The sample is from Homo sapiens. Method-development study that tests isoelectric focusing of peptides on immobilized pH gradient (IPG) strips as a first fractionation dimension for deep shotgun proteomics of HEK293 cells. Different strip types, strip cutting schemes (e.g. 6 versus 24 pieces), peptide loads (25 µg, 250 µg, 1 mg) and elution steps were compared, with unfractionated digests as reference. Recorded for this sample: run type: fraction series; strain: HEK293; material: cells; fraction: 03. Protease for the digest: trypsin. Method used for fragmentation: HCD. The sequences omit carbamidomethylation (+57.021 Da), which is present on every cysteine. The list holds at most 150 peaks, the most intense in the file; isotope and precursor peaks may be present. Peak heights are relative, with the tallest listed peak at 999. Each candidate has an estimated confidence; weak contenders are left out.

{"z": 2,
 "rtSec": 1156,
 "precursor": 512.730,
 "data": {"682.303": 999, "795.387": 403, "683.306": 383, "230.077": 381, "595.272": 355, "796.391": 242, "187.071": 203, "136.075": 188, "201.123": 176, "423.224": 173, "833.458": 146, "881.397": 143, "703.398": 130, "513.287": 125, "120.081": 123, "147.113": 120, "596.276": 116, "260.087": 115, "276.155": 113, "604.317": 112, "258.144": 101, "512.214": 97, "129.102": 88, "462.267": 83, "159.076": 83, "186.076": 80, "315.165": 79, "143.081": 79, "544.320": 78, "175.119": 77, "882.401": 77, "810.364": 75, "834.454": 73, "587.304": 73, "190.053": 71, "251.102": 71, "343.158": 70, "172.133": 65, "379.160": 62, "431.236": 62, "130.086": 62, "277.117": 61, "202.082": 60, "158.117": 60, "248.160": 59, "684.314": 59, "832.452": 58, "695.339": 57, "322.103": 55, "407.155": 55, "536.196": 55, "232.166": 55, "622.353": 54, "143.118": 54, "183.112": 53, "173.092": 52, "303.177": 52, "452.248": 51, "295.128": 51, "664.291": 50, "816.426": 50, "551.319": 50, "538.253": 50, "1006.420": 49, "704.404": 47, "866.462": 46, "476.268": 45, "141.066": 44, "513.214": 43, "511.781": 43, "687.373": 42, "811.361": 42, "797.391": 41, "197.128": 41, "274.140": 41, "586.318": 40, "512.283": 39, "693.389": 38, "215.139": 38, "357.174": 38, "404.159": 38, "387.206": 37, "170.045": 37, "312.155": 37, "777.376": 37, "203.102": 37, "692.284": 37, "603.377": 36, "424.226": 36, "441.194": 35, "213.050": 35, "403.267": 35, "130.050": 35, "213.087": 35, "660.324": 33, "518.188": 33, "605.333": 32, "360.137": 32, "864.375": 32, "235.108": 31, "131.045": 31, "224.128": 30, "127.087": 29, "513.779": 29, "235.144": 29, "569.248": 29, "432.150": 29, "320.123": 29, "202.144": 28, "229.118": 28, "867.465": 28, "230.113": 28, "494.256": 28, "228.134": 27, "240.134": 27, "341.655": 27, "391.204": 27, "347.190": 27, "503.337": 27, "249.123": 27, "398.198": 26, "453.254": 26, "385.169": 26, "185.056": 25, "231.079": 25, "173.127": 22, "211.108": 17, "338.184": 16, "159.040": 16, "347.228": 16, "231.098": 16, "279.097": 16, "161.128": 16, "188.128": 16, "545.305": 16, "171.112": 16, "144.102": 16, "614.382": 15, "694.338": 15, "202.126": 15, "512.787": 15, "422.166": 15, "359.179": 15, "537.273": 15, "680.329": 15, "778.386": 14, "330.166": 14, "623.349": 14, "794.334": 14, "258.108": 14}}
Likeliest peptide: [Carbamyl]-GELSGDFEK
Posterior probability: 99%
Molecular formula: C43H65N11O18
Bonds covered: 7 of 8
Protein match: Annexin A6 (ANXA6, P08133)
Order taken from the database: G1-E2
Fragment matches: immonium F at 120.081, y1-18 at 129.102, y1-17 at 130.086, y1 at 147.113, internal LS-28 at 173.127, internal LS-18 at 183.112, internal LS at 201.123, a2 at 202.082, internal LS 13C at 202.126, b2 at 230.077, b2 13C at 231.079, internal FE-28 at 249.123, y2-18 at 258.144, internal SGD at 260.087, y2 at 276.155, internal FE at 277.117, internal ELS-18 at 312.155, a3 at 315.165, internal GDF at 320.123, internal ELS at 330.166, y6^2 at 341.655, b3 at 343.158, y7^2 at 398.198, internal SGDF at 407.155, y3 at 423.224, y3 13C at 424.226, y4 at 538.253, y5 at 595.272, y5 13C at 596.276, y6-18 at 664.291, y6 at 682.303, y6 13C at 683.306, y6 13C2 at 684.314, y7-18 at 777.376, y7-18 13C at 778.386, y7 at 795.387, y7 13C at 796.391, y7 13C2 at 797.391